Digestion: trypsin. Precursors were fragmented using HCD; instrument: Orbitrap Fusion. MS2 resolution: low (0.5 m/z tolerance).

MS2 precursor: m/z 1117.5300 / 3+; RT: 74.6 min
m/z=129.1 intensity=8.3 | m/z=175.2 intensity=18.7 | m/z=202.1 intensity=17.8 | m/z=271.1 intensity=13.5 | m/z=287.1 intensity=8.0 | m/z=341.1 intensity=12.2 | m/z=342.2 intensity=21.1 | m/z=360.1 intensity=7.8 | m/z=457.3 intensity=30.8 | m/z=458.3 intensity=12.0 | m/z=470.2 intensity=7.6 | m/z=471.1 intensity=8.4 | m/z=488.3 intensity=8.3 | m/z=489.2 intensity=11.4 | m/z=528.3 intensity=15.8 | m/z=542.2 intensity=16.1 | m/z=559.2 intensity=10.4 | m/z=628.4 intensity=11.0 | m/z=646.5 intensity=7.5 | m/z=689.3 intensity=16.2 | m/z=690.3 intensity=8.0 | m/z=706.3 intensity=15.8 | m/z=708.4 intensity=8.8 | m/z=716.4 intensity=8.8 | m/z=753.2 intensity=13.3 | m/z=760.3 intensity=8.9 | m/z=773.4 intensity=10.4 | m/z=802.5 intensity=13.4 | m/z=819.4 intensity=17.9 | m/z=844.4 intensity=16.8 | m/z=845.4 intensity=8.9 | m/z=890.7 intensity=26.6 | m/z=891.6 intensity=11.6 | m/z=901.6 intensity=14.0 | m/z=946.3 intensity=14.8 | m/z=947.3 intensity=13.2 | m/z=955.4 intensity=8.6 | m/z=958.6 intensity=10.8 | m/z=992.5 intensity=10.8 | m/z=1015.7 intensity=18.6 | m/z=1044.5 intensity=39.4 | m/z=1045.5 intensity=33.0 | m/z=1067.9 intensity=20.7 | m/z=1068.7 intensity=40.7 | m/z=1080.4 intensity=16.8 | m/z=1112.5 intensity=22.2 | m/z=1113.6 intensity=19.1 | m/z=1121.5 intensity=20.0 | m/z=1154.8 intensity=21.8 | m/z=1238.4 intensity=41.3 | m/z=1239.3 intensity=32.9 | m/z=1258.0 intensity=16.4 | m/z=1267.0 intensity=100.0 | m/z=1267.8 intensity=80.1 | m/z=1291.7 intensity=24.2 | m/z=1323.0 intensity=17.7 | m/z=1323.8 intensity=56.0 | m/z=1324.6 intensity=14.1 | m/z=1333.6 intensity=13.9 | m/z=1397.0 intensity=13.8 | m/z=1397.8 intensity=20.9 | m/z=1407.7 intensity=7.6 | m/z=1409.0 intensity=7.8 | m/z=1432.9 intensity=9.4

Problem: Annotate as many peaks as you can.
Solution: {"y23^2": 1267.0, "y22^2": 1238.4, "y4": 457.3, "y16^2": 890.7, "y12": 1291.7, "b4-H2O or y3-H2O": 342.2, "y19^2": 1067.9, "y10": 1121.5, "y1": 175.2, "b8": 819.4, "b2": 202.1, "y24^2": 1323.0, "y8": 844.4, "b7-NH3": 689.3, "b6-NH3": 542.2, "y5": 528.3, "b7": 706.3, "y25^2": 1397.0, "b3-H2O": 271.1, "b8-NH3": 802.5, "y4+i": 458.3, "b6": 559.2, "y8+i": 845.4, "b5-NH3": 471.1, "b5": 488.3, "b7-NH3+i": 690.3, "b4": 360.1, "b5-H2O": 470.2, "y12^2": 646.5}

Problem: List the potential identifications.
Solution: NSSAQAFLGPENPEEPYLDGINYNCVAPGKR, probability 98%